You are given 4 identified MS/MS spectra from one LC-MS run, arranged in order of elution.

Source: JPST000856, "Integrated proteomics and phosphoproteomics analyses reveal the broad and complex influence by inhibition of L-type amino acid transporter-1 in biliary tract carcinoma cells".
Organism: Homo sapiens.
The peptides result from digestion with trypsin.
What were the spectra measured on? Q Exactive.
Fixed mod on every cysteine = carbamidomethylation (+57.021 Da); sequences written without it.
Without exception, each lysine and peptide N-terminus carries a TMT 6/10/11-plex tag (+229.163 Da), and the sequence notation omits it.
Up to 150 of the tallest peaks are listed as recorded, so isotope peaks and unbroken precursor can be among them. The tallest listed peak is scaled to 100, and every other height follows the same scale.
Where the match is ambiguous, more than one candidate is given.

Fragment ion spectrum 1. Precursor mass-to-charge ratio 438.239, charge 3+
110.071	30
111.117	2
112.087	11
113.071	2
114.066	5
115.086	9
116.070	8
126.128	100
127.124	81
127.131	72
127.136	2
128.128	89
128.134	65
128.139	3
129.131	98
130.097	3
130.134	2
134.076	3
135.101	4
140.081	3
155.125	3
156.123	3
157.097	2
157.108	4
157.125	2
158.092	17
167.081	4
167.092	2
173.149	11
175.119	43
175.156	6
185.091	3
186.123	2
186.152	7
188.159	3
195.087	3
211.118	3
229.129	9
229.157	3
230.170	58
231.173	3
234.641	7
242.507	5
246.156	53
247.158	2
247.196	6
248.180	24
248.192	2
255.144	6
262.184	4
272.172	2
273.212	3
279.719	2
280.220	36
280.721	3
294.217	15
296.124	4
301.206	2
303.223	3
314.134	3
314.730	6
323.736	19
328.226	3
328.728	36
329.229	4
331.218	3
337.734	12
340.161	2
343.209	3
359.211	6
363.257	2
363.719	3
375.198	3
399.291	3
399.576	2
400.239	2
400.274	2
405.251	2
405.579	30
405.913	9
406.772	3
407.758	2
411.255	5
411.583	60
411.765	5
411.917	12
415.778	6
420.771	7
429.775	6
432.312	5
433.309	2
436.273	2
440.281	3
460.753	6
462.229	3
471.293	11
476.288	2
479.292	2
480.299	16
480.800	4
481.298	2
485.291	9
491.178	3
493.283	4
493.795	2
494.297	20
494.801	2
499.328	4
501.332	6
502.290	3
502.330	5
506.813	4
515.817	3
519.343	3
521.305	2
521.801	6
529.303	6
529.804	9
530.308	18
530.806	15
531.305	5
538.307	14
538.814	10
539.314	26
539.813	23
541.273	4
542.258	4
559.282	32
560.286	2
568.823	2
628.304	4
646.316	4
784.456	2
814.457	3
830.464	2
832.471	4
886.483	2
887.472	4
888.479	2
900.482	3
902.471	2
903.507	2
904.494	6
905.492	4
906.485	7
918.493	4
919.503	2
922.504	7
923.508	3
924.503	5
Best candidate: KS(ph)PSEAR
Est. probability: 99%
Competing matches: none
Calculated mass: 1311.6954 Da; Explained intensity: 55%
Identified fragments: 112.087 is imm(R-NH3) | 126.128 is reporter ion | 127.124 is reporter ion | 127.131 is reporter ion | 127.136 is reporter ion | 128.128 is reporter ion | 128.134 is reporter ion | 128.139 is reporter ion | 129.131 is reporter ion | 130.134 is reporter ion | 157.108 is y1-H2O | 158.092 is y1-NH3 | 175.119 is y1 | 229.129 is y2-NH3 | 230.170 is tag ion | 231.173 is tag ion iso1 | 246.156 is y2 | 247.158 is y2 iso1 | 294.217 is b1++ | 296.124 is int. PSE-H2O | 314.134 is int. PSE | 328.728 is b2-H3PO4++ | 329.229 is b2-H3PO4++ iso1 | 375.198 is y3 | 405.579 is prec-H3PO4+++ | 405.913 is prec-H3PO4+++ iso1 | 420.771 is b4-H3PO4++ | 460.753 is b4-H2O++ | 462.229 is y4 | 485.291 is b5-H3PO4++ | 541.273 is y5-H2O | 542.258 is y5-NH3 | 559.282 is y5 | 560.286 is y5 iso1 | 628.304 is y6-H3PO4

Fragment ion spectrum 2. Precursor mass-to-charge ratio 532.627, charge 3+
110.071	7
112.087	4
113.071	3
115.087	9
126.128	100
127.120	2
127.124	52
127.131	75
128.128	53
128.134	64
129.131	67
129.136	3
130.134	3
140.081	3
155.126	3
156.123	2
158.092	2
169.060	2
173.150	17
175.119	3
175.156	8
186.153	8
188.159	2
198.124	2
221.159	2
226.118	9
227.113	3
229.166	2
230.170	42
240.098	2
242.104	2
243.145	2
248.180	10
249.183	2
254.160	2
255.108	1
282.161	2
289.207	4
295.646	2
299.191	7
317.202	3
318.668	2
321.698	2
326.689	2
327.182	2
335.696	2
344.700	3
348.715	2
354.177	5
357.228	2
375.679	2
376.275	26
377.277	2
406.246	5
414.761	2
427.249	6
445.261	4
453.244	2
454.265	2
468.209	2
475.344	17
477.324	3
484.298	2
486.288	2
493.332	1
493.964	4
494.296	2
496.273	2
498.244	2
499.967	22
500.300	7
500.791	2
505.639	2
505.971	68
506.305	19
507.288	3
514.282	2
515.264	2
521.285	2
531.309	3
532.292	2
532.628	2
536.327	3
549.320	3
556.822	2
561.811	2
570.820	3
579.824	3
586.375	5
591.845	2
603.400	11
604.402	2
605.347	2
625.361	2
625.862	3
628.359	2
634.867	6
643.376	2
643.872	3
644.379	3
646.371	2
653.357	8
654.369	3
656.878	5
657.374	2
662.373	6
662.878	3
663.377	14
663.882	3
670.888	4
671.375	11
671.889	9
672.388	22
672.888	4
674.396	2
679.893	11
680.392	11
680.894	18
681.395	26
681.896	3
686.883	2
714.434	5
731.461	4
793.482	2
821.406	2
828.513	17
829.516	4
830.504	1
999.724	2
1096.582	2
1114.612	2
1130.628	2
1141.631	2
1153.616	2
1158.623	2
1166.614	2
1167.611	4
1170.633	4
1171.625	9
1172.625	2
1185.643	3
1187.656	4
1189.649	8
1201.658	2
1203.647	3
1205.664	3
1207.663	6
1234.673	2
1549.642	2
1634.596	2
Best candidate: SQS(ph)RPQQVK
Est. probability: 98%
Competing matches: none
Calculated mass: 1594.8598 Da; Explained intensity: 54%
Identified fragments: 112.087 is imm(R-NH3) | 126.128 is reporter ion | 127.120 is reporter ion | 127.124 is reporter ion | 127.131 is reporter ion | 128.128 is reporter ion | 128.134 is reporter ion | 129.131 is reporter ion | 129.136 is reporter ion | 130.134 is reporter ion | 230.170 is tag ion | 289.207 is a1 | 317.202 is b1 | 335.696 is b4-H3PO4++ | 354.177 is int. PQQ | 375.679 is b4-H2O++ | 376.275 is y1 | 377.277 is y1 iso1 | 406.246 is y5-NH3++ | 414.761 is y5++ | 427.249 is b2-H2O | 445.261 is b2 | 453.244 is int. PQQV | 475.344 is y2 | 484.298 is y6-NH3++ | 499.967 is prec-H3PO4+++ | 500.300 is prec-H3PO4+++ iso1 | 514.282 is b3-H3PO4 | 532.628 is prec+++ | 561.811 is b8-H3PO4++ | 586.375 is y3-NH3 | 603.400 is y3 | 604.402 is y3 iso1 | 714.434 is y4-NH3 | 731.461 is y4 | 828.513 is y5 | 829.516 is y5 iso1

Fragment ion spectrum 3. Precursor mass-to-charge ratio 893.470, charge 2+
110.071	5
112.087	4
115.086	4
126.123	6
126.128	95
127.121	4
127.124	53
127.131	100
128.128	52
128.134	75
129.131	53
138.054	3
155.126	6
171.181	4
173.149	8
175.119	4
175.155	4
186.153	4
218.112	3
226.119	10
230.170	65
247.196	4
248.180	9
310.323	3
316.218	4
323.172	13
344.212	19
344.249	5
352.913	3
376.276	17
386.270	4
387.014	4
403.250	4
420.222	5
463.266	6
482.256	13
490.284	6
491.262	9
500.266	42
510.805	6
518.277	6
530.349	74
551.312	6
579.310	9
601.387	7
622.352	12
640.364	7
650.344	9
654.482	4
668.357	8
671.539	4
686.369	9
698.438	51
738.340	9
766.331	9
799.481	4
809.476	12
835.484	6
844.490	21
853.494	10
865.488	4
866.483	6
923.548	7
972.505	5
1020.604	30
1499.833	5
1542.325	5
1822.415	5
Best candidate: NSS(ph)PAPPQPAPGK
Est. probability: 90%
Competing matches: NS(ph)SPAPPQPAPGK 10%
The fragments leave the site open.
Calculated mass: 1784.9228 Da; Explained intensity: 78%
Identified fragments under the best match: 126.123 is reporter ion | 126.128 is reporter ion | 127.121 is reporter ion | 127.124 is reporter ion | 127.131 is reporter ion | 128.128 is reporter ion | 128.134 is reporter ion | 129.131 is reporter ion | 226.119 is int. PQ | 230.170 is tag ion | 316.218 is a1 | 323.172 is int. PPQ | 344.212 is b1 | 376.276 is y1 | 403.250 is a2 | 420.222 is int. PPQP | 491.262 is int. PAPPQ | 500.266 is b3-H3PO4 | 510.805 is y8++ | 530.349 is y3 | 601.387 is y4 | 668.357 is b5-H3PO4 | 698.438 is y5 | 738.340 is a5 | 766.331 is b5 | 809.476 is y6-NH3 | 923.548 is y7 | 1020.604 is y8

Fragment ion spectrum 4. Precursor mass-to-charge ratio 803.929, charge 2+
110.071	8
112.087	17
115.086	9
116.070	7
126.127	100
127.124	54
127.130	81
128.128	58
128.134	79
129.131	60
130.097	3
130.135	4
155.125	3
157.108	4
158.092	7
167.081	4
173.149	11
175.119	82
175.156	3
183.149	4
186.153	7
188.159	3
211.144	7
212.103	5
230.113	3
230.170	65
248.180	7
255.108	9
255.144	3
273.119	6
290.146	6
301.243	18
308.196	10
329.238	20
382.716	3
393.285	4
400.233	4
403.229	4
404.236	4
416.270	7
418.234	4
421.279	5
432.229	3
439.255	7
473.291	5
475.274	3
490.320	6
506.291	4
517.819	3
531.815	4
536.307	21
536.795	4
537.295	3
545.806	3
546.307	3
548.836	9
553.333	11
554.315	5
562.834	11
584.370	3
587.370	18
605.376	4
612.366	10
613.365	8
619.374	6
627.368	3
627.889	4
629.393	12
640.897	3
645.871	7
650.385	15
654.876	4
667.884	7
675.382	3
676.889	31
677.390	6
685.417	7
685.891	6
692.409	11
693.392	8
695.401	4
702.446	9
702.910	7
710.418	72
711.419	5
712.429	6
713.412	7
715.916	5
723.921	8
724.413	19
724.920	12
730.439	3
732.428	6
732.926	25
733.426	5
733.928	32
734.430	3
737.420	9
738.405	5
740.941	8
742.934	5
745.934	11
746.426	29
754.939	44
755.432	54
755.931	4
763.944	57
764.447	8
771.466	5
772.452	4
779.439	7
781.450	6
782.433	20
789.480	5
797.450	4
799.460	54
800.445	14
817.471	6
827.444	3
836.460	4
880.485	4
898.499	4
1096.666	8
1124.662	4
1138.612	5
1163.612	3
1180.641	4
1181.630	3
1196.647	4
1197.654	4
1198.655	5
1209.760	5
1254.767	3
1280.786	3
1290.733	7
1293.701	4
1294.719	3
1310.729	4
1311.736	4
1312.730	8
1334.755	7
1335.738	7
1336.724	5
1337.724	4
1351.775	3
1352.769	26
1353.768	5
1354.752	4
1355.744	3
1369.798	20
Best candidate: VSGRTS(ph)PPLLDR
Est. probability: 99%
Competing matches: none
Calculated mass: 1605.8443 Da; Explained intensity: 54%
Identified fragments: 112.087 is imm(R-NH3) | 126.127 is reporter ion | 127.124 is reporter ion | 127.130 is reporter ion | 128.128 is reporter ion | 128.134 is reporter ion | 129.131 is reporter ion | 130.135 is reporter ion | 157.108 is y1-H2O | 158.092 is y1-NH3 | 175.119 is y1 | 230.170 is tag ion | 273.119 is y2-NH3 | 290.146 is y2 | 301.243 is a1 | 308.196 is int. PPL | 329.238 is b1 | 400.233 is b6-H3PO4++ | 403.229 is y3 | 416.270 is b2 | 421.279 is int. PPLL | 439.255 is int. PLLD | 473.291 is b3 | 536.307 is int. PPLLD | 612.366 is b4-NH3 | 613.365 is b4-NH3 iso1 | 629.393 is b4 | 667.884 is b11-H3PO4++ | 692.409 is y6-H2O | 693.392 is y6-NH3 | 702.446 is a5 | 710.418 is y6 | 711.419 is y6 iso1 | 712.429 is b5-H2O | 713.412 is b5-NH3 | 730.439 is b5 | 754.939 is prec-H3PO4++ | 779.439 is y7-H3PO4 | 799.460 is b6-H3PO4 | 880.485 is y8-H3PO4 | 1180.641 is y11-H3PO4 | 1334.755 is b11-H3PO4